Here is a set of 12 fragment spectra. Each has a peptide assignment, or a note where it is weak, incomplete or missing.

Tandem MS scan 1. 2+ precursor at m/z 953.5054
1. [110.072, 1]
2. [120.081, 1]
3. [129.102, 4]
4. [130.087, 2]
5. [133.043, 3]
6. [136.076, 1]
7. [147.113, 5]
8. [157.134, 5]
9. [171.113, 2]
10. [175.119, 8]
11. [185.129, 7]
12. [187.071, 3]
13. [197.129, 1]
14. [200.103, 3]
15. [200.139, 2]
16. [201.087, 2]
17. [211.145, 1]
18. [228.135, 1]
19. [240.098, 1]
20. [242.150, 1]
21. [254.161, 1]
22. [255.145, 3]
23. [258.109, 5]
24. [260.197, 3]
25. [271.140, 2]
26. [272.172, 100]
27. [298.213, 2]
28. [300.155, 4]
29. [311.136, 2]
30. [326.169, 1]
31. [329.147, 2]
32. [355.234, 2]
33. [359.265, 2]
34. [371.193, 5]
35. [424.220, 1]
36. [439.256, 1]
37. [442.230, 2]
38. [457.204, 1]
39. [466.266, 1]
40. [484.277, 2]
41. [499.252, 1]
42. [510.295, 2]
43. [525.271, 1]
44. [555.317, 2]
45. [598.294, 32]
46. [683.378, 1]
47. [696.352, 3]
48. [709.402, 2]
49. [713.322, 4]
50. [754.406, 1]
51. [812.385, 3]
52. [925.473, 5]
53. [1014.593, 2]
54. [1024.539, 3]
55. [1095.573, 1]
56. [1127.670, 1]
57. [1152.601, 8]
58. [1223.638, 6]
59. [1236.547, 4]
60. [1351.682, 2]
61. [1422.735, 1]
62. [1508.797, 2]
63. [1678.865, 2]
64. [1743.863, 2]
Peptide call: ALLGEAQAGAVIVDPNDPR (confidence 99%)
Backbone bonds with an ion: 15 of 18; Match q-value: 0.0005; Specificity: one end was not made by the enzyme; Stretches of unproven order: A1-L2, P15-D17
Fragment assignments: a2 157.13; internal LG 171.11; y1 175.12; b2 185.13; internal GE 187.07; internal AQ 200.10; internal EA 201.09; internal GAV 228.14; internal GEA-H2O 240.10; y2-H2O 254.16; y2-NH3 255.15; internal GEA 258.11; internal AQA 271.14; y2 272.17; b3 298.21; internal LGE 300.16; internal EAQ-H2O 311.14; internal EAQ 329.15; b4 355.23; internal LGEA 371.19; b5-H2O 466.27; b5 484.28; b6 555.32; y5 598.29; b7 683.38; y6 713.32; b8 754.41; y7 812.39; y8 925.47; y9 1024.54; y10 1095.57; y11 1152.60; y12 1223.64; y14 1422.74

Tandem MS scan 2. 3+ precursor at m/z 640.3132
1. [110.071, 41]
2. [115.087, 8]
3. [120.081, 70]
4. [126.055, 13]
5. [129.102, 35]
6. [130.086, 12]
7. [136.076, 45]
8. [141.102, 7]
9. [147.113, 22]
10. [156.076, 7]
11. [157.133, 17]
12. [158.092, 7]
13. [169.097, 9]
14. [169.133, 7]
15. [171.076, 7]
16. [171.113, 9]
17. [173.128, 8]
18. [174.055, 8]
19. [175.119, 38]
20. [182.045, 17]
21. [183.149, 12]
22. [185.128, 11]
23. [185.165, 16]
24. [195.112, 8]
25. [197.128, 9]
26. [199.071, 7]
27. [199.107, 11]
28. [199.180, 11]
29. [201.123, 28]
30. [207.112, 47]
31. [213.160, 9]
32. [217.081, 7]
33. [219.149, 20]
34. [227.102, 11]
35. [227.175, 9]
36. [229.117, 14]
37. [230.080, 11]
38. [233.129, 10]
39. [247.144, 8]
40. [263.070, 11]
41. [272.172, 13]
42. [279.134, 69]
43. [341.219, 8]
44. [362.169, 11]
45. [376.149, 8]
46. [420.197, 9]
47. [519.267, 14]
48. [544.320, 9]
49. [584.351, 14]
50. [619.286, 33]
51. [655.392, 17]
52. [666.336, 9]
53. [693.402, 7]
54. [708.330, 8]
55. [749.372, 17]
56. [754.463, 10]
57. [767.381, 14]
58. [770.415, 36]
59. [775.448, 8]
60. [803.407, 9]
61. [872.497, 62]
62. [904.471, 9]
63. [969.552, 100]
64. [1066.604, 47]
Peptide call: DM[+15.9949]YLC[+57.0215]HSLQVAALQPR as its M+1 isotope (confidence 40%); else LDKEDGDSQAKLDDEIK (confidence 20%)
The fragments do not clearly separate these candidates.
Fragment assignments (first sequence): imm(H) 110.07; imm(Y) 136.08; y1-NH3 158.09; y1 175.12; b2-CH4SO 199.07; b2 263.07; y2 272.17; y5 584.35; y6 655.39; y7 754.46

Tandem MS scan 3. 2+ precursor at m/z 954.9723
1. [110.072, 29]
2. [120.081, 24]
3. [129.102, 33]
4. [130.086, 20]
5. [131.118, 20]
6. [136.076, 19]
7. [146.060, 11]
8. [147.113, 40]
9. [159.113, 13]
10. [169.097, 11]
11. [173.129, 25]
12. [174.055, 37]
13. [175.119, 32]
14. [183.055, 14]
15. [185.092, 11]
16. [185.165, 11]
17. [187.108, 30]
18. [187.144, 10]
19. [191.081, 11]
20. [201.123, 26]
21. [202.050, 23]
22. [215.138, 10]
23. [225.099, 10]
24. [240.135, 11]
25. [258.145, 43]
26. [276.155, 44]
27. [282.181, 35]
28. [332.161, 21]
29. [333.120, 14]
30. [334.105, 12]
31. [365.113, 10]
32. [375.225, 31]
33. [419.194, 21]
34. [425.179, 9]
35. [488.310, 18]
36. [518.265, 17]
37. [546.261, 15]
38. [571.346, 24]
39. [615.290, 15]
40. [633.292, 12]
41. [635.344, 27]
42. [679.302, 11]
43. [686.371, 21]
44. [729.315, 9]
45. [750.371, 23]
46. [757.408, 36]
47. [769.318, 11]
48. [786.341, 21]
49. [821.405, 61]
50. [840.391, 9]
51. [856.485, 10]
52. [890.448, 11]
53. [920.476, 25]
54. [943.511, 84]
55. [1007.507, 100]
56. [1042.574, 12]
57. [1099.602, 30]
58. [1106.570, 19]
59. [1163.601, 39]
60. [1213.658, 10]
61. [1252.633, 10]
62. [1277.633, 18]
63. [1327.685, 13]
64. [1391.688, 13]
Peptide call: VSLW[+31.9898]NNGVSVADM[+15.9949]LVEK (confidence 90%)
Backbone bonds with an ion: 14 of 16; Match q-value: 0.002; Stretches of unproven order: V1-S2, L3-W4
Fragment assignments: y1-H2O 129.10; y1-NH3 130.09; y1 147.11; a2 159.11; b2-H2O 169.10; internal SL-CO 173.13; b2 187.11; internal SL 201.12; y2-H2O 258.15; y2 276.16; b3-H2O 282.18; internal LW[+31.9898] 332.16; internal W[+31.9898]N 333.12; internal ADM[+15.9949] 334.11; y3 375.23; internal SLW[+31.9898] 419.19; y4 488.31; b4 518.27; y5-CH4SO 571.35; y5 635.34; y6-CH4SO 686.37; b6-NH3 729.32; y6 750.37; y7-CH4SO 757.41; b7-NH3 786.34; y7 821.41; y8 920.48; y9-CH4SO 943.51; y9 1007.51; y10-CH4SO 1042.57; y11-CH4SO 1099.60; y10 1106.57; y11 1163.60; y12 1277.63; y13-CH4SO 1327.69; y13 1391.69

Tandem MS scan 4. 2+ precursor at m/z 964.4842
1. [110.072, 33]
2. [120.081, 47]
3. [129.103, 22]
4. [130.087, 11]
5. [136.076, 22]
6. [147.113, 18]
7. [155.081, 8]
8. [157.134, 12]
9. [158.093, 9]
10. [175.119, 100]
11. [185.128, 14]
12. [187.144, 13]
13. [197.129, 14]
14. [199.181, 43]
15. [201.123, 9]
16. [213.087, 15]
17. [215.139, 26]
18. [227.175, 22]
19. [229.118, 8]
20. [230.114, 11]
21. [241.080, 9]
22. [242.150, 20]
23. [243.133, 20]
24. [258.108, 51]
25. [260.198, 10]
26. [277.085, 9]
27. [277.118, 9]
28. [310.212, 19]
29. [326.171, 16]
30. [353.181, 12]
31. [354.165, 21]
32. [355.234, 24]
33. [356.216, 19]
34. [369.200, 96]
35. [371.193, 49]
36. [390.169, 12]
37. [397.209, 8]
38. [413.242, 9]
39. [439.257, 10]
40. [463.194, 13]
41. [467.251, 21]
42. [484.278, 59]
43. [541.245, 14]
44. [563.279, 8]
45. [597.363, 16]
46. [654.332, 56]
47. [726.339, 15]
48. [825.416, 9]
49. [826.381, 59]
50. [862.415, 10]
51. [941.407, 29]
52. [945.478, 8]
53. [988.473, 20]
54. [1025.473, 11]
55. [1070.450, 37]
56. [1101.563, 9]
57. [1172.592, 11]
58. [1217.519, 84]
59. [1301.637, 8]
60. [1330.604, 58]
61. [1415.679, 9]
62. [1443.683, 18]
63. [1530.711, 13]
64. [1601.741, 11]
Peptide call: LIQELLFEDGDLGDGHR as its M+1 isotope (confidence 90%); else IIQELLFEDGDLGDGHR as its M+1 isotope (confidence 5%)
Leucine and isoleucine cannot be told apart here.
Backbone bonds with an ion: 12 of 16; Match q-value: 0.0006; Stretches of unproven order: G10-D11, G13-D14, G15-H16
Fragment assignments (first sequence): imm(H) 110.07; imm(F) 120.08; y1-NH3 158.09; y1 175.12; a2 199.18; internal DL-CO 201.12; internal EL-CO 215.14; b2 227.18; internal DL 229.12; internal QE-CO 230.11; internal IQ 242.15; internal EL 243.13; internal QE 258.11; internal FE 277.12; internal IQE-H2O 353.18; b3 355.23; internal ELL 356.22; y3 369.20; internal IQE 371.19; b4-NH3 467.25; b4 484.28; y5 541.25; b5 597.36; y6 654.33; y8 826.38; y9 941.41; y10 1070.45; y11 1217.52; y12 1330.60; y13 1443.68

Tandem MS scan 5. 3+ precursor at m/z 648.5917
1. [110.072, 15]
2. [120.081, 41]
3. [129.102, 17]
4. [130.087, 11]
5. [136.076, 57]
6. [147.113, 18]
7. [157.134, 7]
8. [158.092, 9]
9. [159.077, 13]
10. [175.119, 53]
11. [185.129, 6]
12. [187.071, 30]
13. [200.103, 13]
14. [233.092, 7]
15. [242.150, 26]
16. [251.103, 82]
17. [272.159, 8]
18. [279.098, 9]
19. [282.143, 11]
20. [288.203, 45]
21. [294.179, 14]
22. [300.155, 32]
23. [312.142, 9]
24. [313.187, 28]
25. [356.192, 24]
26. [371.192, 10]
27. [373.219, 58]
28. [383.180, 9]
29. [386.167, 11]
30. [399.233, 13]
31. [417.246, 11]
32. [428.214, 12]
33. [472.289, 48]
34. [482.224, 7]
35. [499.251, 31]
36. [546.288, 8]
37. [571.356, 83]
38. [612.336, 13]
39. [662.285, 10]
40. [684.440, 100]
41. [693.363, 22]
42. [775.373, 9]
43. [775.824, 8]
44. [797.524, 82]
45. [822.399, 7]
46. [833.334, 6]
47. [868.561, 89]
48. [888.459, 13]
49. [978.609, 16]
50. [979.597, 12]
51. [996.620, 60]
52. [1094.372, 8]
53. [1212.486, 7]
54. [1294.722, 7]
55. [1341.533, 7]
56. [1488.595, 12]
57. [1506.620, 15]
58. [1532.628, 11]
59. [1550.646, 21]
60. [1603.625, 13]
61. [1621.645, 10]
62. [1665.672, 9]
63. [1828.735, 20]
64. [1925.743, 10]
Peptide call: DYDFEQANTEFEELR with a calcium ion in place of two protons (+37.947 Da) (unlocalised) (confidence 90%)
Fragment assignments: imm(F) 120.08; imm(Y) 136.08; y1-NH3 158.09; y1 175.12; a2 251.10; b2 279.10; y2 288.20; y3-H2O 399.23; y3 417.25; y4 546.29; y5 693.36; y12++ 775.82; y6 822.40; y13++ 833.33; y12-H2O 1532.63; y12 1550.65; y13 1665.67; y14 1828.74

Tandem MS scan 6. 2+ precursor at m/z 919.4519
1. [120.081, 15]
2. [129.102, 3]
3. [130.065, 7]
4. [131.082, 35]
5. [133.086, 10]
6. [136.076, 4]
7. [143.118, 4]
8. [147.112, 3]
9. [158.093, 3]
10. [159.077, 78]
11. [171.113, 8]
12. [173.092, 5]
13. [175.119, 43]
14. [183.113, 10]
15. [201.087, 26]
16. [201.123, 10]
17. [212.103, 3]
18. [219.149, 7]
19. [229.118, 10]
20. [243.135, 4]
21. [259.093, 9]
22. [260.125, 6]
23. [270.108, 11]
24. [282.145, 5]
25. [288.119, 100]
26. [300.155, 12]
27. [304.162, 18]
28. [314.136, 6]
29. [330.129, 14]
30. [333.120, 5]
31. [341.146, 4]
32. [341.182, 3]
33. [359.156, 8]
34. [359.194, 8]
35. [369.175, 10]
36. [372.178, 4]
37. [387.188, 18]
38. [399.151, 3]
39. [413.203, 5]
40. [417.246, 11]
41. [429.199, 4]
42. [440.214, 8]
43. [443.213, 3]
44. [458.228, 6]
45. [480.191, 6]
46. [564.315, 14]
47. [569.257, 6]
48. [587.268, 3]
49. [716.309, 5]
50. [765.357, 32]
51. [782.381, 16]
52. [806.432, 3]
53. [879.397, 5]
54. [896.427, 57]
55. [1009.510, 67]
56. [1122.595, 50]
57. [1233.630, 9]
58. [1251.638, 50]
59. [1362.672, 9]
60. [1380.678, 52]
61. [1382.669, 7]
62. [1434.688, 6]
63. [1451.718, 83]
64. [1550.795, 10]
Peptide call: SAEVAEELLNW[+31.9898]FLER (confidence 90%)
Backbone bonds with an ion: 13 of 14; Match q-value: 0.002; Stretches of unproven order: S1-A2
Fragment assignments: imm(F) 120.08; a2 131.08; internal VA-CO 143.12; y1-NH3 158.09; b2 159.08; internal VA 171.11; internal AE-CO 173.09; y1 175.12; internal AE 201.09; internal EV-CO 201.12; internal EV 229.12; internal EL 243.14; internal EE 259.09; a3 260.13; b3-H2O 270.11; internal AEV-H2O 282.15; b3 288.12; internal AEV 300.16; y2 304.16; internal AEE 330.13; internal NW[+31.9898] 333.12; a4 359.19; b4-H2O 369.18; internal EEL 372.18; b4 387.19; y3 417.25; internal EVAE 429.20; b5-H2O 440.21; internal AEEL 443.21; b5 458.23; internal NW[+31.9898]F 480.19; y4 564.32; b6-H2O 569.26; b6 587.27; b7 716.31; y5-NH3 765.36; y5 782.38; y6-NH3 879.40; y6 896.43; y7 1009.51; y8 1122.60; y9-H2O 1233.63; y9 1251.64; y10-H2O 1362.67; y10 1380.68; y11-NH3 1434.69; y11 1451.72; y12 1550.80

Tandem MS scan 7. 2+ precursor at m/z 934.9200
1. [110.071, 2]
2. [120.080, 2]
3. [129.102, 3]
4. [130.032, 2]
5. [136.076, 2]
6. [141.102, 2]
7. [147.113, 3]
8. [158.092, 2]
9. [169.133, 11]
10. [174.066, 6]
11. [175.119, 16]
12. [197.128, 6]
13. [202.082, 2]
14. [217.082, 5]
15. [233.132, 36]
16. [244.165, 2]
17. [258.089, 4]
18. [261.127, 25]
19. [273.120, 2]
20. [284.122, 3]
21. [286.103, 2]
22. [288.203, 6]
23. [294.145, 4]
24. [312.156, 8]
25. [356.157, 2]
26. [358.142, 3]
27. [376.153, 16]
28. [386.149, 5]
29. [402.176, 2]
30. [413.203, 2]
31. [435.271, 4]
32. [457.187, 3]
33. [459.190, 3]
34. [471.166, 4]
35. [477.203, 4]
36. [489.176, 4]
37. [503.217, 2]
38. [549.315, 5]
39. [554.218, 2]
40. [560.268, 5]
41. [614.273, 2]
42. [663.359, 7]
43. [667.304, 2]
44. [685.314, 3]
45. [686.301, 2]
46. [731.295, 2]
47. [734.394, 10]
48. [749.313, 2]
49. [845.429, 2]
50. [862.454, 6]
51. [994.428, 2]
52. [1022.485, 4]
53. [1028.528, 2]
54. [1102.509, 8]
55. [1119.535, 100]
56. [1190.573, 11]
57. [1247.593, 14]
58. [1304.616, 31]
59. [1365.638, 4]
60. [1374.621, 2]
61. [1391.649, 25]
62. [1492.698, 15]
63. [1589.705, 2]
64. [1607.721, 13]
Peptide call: M[+15.9949]LDTSGGAPC[+57.0215]QANNFLR as its M+1 isotope (confidence 90%)
Backbone bonds with an ion: 15 of 16; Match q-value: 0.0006; Stretches of unproven order: M1-L2
Fragment assignments: imm(F) 120.08; y1-NH3 158.09; y1 175.12; b2-CH4SO 197.13; internal SGG 202.08; internal DT 217.08; a2 233.13; internal PC[+57.0215] 258.09; b2 261.13; internal SGGA 273.12; y2 288.20; b3-CH4SO 312.16; b3-H2O 358.14; b3 376.15; internal PC[+57.0215]Q 386.15; b4-CH4SO 413.20; y3 435.27; internal APC[+57.0215]Q 457.19; b4-H2O 459.19; b4 477.20; y4 549.32; y9++ 560.27; y5 663.36; b8-CH4SO 685.31; y6 734.39; b8 749.31; y7-NH3 845.43; y7 862.45; y8 1022.49; y9-NH3 1102.51; y9 1119.54; y10 1190.57; y11 1247.59; y12 1304.62; y13-NH3 1374.62; y13 1391.65; y14 1492.70; y15-H2O 1589.71; y15 1607.72

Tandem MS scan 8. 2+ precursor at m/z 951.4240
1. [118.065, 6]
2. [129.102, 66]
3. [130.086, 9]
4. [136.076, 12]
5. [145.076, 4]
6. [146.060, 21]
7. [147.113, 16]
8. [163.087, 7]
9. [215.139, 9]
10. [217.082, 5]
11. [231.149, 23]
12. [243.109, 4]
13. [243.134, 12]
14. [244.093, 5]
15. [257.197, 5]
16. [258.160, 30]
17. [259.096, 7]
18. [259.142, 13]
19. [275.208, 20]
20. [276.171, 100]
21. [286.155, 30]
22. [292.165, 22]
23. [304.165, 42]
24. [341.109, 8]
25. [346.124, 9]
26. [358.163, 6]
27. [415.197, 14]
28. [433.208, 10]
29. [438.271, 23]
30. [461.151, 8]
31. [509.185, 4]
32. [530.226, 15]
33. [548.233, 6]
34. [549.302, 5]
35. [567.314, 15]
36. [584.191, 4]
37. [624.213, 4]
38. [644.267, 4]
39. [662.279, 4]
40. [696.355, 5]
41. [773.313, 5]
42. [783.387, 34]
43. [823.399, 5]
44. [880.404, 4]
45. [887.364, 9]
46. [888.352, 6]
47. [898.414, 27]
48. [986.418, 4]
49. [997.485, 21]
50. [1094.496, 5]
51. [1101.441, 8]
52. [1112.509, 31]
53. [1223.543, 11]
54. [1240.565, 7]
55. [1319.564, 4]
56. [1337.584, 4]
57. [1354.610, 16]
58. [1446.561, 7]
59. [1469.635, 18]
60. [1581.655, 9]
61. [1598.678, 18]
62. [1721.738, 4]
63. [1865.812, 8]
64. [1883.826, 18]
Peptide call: W[+3.9949]LEDNQDVDSEEYKK (confidence 85%)
Backbone bonds with an ion: 13 of 14; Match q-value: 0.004; Stretches of unproven order: W1-L2
Fragment assignments: y1-H2O 129.10; y1-NH3 130.09; imm(Y) 136.08; y1 147.11; a1 163.09; internal LE-CO 215.14; internal SE 217.08; internal NQ 243.11; internal LE 243.13; internal QD 244.09; y2-H2O 257.20; y2 275.21; a2 276.17; b2-H2O 286.16; internal YK 292.17; b2 304.17; internal SEE 346.12; internal LED 358.16; b3-H2O 415.20; b3 433.21; y3 438.27; internal DSEE 461.15; internal SEEY 509.19; b4-H2O 530.23; b4 548.23; y4-H2O 549.30; y4 567.31; b5-H2O 644.27; b5 662.28; y5 696.36; b6-NH3 773.31; y6 783.39; y7-H2O 880.40; y7 898.41; b8-H2O 986.42; y8 997.49; y9-H2O 1094.50; b9-H2O 1101.44; y9 1112.51; y10-NH3 1223.54; y10 1240.57; y11-NH3 1337.58; y11 1354.61; b12-H2O 1446.56; y12 1469.64; y13-NH3 1581.66; y13 1598.68

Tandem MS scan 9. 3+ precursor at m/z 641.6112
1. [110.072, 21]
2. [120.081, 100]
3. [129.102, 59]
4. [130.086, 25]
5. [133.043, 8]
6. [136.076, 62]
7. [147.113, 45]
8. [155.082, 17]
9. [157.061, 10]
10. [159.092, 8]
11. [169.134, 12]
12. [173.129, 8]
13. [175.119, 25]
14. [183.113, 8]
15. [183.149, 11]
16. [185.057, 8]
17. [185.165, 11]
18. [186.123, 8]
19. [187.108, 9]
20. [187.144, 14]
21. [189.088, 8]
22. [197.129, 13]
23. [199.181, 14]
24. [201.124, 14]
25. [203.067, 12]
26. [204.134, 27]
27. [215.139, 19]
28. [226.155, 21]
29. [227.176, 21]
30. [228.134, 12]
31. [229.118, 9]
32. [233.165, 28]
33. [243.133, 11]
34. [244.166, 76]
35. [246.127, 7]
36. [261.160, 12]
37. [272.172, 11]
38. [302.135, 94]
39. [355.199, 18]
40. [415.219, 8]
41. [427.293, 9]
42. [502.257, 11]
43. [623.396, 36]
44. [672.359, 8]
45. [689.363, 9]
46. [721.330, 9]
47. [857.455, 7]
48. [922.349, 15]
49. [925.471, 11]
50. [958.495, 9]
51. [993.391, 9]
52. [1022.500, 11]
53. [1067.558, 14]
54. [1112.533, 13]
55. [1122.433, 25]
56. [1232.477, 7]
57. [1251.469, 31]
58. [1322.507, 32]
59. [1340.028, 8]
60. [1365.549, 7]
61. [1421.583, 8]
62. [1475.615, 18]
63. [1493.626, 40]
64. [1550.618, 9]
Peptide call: SDVQPVEEAEEAVEEPK with a calcium ion in place of two protons (+37.947 Da); the site is not settled (confidence 90%)
Fragment assignments: y1-H2O 129.10; y1-NH3 130.09; y1 147.11; b2-H2O 185.06; y3++ 187.11; b2 203.07; y2-H2O 226.16; y2 244.17; b3 302.14; y3-H2O 355.20; y4 502.26; y6 672.36; b8 922.35; b9 993.39; b10 1122.43; b11 1251.47; b12 1322.51; b13 1421.58; y13-H2O 1475.62; y13 1493.63; b14 1550.62

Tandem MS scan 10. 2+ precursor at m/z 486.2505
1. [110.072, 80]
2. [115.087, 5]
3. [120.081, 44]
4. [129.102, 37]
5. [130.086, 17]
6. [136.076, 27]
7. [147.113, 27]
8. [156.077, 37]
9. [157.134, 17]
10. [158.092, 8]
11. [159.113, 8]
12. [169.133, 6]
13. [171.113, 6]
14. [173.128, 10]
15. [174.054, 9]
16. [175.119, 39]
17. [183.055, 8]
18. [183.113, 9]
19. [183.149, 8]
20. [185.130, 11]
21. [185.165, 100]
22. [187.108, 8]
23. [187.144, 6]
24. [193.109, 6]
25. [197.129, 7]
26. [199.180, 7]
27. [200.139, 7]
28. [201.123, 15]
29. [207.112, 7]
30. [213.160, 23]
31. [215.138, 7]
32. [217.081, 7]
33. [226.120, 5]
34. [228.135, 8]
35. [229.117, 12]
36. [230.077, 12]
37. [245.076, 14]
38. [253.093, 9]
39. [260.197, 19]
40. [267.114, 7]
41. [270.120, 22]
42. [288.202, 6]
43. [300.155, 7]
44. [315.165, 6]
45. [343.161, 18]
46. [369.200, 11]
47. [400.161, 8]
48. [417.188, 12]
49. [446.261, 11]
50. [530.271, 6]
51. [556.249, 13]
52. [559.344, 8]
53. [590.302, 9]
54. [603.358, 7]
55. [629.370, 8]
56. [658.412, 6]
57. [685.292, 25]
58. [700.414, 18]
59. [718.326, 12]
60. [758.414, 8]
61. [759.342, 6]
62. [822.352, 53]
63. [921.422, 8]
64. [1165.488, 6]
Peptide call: IVNDIFNH (confidence 99%)
Backbone bonds with an ion: 5 of 7; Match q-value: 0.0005; Specificity: one end was not made by the enzyme; Stretches of unproven order: I1-V2, N3-D4
Fragment assignments: imm(H) 110.07; imm(F) 120.08; y1 156.08; a2 185.17; b2 213.16; y2-NH3 253.09; y2 270.12; internal NDI 343.16; y3-NH3 400.16; y3 417.19; y4 530.27; y6 759.34

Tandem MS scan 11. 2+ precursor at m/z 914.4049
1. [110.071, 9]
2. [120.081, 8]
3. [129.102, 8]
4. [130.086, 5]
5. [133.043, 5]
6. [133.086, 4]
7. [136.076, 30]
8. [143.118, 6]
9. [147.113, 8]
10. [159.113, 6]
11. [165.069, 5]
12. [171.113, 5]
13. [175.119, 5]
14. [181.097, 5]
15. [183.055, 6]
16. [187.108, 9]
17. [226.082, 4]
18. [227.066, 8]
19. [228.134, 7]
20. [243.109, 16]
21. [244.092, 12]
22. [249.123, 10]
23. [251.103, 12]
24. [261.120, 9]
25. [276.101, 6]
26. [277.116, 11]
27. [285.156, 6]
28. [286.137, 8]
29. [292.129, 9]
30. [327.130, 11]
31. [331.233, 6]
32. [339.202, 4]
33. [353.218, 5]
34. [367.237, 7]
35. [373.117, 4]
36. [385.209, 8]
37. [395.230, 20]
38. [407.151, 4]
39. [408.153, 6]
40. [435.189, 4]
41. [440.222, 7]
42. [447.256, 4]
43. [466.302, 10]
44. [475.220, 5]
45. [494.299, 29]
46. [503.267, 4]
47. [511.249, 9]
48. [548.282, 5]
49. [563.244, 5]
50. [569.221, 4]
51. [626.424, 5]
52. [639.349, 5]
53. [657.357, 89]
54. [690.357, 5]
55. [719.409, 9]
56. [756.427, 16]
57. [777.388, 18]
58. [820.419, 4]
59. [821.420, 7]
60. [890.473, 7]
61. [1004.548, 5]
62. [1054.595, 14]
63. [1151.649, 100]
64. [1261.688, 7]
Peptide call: EFYEILHNTC[+57.0215]LM[+15.9949]QN (confidence 50%)
Fragment assignments: imm(H) 110.07; imm(F) 120.08; imm(C(cam)) 133.04; imm(Y) 136.08; y2-H2O 243.11; y2-NH3 244.09; a2 249.12; y2 261.12; b2 277.12; y3 408.15; b4 569.22; b6-H2O 777.39

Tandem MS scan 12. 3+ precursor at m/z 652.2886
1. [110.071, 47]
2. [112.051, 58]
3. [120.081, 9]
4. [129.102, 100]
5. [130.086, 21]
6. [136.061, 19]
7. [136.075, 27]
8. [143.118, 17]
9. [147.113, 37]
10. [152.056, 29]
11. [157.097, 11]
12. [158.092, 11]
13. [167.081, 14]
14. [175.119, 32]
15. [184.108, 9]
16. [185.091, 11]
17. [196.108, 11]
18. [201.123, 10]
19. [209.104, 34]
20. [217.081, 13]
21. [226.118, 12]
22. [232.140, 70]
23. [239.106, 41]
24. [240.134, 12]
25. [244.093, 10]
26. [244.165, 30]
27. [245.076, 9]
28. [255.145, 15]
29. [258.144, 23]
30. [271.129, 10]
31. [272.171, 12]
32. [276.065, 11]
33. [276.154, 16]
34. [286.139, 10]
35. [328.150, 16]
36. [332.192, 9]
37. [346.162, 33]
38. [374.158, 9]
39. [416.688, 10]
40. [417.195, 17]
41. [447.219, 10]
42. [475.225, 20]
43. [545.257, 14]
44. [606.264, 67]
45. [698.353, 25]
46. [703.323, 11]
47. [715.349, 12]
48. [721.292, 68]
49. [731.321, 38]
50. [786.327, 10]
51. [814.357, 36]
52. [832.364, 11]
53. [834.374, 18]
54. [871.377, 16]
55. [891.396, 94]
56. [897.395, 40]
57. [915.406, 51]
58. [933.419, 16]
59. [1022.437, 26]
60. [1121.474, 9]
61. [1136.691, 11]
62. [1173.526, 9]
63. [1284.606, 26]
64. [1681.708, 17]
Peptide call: AHHAQGETTMGLDMQN[+0.9840]GR (confidence 99%)
Backbone bonds with an ion: 14 of 17; Stretches of unproven order: A1-H2, G6-E7, Q15-N16
Fragment assignments: imm(H) 110.07; y1-NH3 158.09; y1 175.12; b2 209.10; y2 232.14; internal QN[+0.9840] 244.09; internal GLD 286.14; b3-H2O 328.15; b3 346.16; b8++ 416.69; b4 417.20; y4 475.23; b5 545.26; y5 606.26; a7 703.32; y6 721.29; b7 731.32; b8-H2O 814.36; b8 832.36; y7 834.37; y8 891.40; b9-H2O 915.41; b9 933.42; y9 1022.44; b11 1121.47

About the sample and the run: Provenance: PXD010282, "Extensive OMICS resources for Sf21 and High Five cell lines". The study covers Spodoptera frugiperda and Trichoplusia ni. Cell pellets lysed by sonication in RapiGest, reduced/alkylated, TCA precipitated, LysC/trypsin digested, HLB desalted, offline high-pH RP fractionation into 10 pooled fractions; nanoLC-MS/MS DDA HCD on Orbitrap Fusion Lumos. Digestion of the proteins employed trypsin. Fragment peaks have been charge-reduced to 1+ wherever their charge could be determined.